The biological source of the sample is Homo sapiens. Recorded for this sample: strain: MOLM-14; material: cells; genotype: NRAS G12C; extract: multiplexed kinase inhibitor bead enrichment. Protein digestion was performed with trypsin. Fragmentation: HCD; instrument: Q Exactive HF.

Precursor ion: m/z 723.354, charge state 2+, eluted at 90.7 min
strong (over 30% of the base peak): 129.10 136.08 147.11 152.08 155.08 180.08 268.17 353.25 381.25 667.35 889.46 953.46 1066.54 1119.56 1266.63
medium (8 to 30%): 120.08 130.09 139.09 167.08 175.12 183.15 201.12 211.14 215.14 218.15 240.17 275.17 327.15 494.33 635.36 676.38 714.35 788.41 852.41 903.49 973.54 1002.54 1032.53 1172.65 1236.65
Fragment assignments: 175.12 y1+ | 903.49 y8+ | 1032.53 y9+ | 1119.56 y10+ | 1266.63 y11+ | 180.08 b1+ | 327.15 b2+ | 152.08 a1+ | 714.35 parent-H2O++ | 120.08 Imm-F
Call: [+42.0106]-HFSESEASQILR
Confidence: very low